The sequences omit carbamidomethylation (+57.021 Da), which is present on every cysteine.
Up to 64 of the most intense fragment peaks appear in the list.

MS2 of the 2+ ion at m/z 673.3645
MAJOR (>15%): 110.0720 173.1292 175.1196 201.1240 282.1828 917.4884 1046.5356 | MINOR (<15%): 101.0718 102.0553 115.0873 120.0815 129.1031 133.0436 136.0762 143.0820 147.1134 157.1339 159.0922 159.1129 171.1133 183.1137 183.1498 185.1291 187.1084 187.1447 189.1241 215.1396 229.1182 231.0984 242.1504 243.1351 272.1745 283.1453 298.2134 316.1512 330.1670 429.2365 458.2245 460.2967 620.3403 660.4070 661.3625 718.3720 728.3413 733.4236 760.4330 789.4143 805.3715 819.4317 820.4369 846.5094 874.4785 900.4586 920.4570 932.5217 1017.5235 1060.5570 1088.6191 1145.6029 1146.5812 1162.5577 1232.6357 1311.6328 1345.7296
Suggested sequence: ISVEPCSLTAIR
Reliability: 0.90
Modifications: only the fixed ones | Molecular formula: C57H100N16O19S | Share of listed intensity explained: 57% | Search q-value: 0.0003 | Precursor neutral mass: 1344.714 Da | Residues the ladder does not order: S7-I11
Labelled peaks: 175.1196 = y1, 660.4070 = y6, 820.4369 = y7, 917.4884 = y8, 1046.5356 = y9, 1145.6029 = y10, 1232.6357 = y11, 201.1240 = b2, 429.2365 = b4, 900.4586 = y8-NH3, 183.1137 = b2-H2O, 282.1828 = b3-H2O, 173.1292 = a2, 157.1339 = int. AI-CO, 159.1129 = int. SV-CO, 185.1291 = int. AI, 187.1084 = int. SV, 187.1447 = int. LT-CO, 215.1396 = int. LT, 229.1182 = int. VE, 316.1512 = int. SVE, 102.0553 = imm. E, 133.0436 = imm. C(cam)

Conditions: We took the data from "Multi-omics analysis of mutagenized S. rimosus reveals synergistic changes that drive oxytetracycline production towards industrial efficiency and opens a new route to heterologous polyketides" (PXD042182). The sample was sourced from Streptomyces rimosus subsp. rimosus. Digested with trypsin. Mass spectrometer used: Q Exactive HF. These are deconvoluted peaks, so an ion of higher charge, the precursor included, can appear at its 1+ m/z.